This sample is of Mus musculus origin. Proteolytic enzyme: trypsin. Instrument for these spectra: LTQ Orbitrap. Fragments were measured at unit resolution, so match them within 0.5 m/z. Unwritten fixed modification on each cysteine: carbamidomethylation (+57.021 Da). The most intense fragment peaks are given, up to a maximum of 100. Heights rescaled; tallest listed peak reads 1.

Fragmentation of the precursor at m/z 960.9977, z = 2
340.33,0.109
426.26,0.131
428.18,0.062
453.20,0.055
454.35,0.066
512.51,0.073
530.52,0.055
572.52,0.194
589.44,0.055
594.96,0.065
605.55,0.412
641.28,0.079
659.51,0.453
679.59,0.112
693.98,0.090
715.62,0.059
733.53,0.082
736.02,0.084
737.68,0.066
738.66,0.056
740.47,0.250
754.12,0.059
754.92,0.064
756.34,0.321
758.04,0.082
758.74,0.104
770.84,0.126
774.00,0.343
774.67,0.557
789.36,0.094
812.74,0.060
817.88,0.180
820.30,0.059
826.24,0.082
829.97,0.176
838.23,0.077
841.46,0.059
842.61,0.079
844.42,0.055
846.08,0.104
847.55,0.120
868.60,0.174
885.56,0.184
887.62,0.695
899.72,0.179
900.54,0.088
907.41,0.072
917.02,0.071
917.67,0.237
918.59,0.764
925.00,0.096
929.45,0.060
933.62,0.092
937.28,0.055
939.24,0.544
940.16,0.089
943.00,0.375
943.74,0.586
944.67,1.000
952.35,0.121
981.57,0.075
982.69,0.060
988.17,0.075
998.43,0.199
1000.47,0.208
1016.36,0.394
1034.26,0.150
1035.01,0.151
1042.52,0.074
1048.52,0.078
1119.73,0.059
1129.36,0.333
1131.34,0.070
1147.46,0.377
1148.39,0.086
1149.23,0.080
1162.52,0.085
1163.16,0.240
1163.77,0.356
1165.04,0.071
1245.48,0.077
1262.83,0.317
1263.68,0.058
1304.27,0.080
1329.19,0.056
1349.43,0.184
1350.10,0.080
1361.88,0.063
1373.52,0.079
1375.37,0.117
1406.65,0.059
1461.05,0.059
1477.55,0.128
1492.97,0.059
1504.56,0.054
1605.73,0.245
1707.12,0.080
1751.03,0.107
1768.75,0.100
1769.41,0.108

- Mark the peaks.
  426.26 y3-18 | 512.51 b5-18 | 530.52 b5 | 572.52 y5 | 659.51 y6 or b6 | 740.47 b7-18 | 754.12 y13^2+ | 758.74 b7 | 774.67 y7 | 887.62 y8 | 952.35 parent-18^2+ | 1000.47 y9 | 1119.73 a10 | 1163.77 y10 | 1262.83 y11 | 1263.68 y11 13C | 1605.73 b15 | 1707.12 y15 | 1751.03 b16-18

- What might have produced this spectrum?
  TLSLDEVYLIDSGAQYK(+6.02)
Certainty: high